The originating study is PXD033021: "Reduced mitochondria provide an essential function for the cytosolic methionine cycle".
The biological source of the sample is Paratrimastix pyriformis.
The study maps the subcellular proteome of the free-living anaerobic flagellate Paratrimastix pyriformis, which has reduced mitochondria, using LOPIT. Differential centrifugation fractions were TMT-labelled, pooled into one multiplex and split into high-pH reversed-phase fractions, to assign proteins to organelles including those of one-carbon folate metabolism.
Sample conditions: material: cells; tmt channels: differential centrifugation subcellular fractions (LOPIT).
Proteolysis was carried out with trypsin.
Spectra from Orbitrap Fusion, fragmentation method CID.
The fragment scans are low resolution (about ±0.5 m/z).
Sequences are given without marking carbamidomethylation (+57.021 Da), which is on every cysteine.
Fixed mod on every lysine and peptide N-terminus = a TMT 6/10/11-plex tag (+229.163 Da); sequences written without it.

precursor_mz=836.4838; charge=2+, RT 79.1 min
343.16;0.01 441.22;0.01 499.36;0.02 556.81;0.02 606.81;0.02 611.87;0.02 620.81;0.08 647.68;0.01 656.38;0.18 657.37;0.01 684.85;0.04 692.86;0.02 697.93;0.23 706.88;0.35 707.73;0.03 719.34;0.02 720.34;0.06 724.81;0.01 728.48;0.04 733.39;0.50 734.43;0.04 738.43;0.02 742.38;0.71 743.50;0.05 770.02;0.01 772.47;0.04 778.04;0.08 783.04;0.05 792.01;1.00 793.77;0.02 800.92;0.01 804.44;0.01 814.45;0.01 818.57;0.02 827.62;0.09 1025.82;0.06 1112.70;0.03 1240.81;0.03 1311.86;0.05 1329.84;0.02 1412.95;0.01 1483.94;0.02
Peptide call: LRPAASTVSQATAVA
ID confidence: 99%
Formula: C69[13C]4H127N20[15N]O23 | Theoretical neutral mass: 1670.9518 Da | Precursor mass error: +0.7 ppm | Share of listed intensity explained: 70% | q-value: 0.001 | Residues whose order the peaks leave open: L1-V8
Identified fragments:
ion	m/z
b11 2+ or y14-H2O 2+	656.38
b12-H2O 2+	697.93
b12 2+	706.88
y8-H2O	728.48
b13 2+	742.38
b14-H2O 2+	783.04
b14 2+	792.01
precursor-H2O 2+	827.62
b8	1025.82
b9	1112.70
b10	1240.81
b11	1311.86
b12	1412.95
b13	1483.94